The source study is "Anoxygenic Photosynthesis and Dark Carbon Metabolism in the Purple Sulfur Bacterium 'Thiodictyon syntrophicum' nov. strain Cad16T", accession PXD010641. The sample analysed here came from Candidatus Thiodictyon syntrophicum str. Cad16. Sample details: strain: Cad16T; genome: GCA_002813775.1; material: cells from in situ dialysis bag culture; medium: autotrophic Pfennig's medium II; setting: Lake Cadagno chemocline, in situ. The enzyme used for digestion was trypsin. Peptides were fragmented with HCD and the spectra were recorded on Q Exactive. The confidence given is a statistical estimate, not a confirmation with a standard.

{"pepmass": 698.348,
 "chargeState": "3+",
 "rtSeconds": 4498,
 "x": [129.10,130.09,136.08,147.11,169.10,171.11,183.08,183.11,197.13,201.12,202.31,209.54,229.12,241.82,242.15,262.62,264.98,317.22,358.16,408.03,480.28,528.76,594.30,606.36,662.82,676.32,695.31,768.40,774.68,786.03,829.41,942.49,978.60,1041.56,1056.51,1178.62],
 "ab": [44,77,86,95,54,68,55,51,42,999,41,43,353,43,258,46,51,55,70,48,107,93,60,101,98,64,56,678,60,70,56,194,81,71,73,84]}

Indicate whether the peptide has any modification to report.
No modification to report.

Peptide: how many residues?
It contains 18 residues.

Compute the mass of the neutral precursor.
2092.022 Da, where the mass equals 3 times (m/z − 1.00728).

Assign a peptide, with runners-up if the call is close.
1. DLEAEPPYHVIAYDYGIK: 99%

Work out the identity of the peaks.
- y1-18, 129.10
- y1-17, 130.09
- immonium Y, 136.08
- y1, 147.11
- internal GI, 171.11
- a2, 201.12
- b2, 229.12
- y3, 317.22
- b3, 358.16
- y4, 480.28
- y13(2+), 768.40
- y7, 829.41
- y8, 942.49
- y9, 1041.56
- y10, 1178.62

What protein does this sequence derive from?
Carbamoyl phosphate synthase small chain (carA, A0A2K8UCT7), residues 183 to 200.

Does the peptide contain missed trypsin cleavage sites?
It has none.

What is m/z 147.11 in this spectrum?
m/z 147.11 is labelled y1, which refers to the last residue (K), charge 1+.

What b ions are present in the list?
b2 and b3.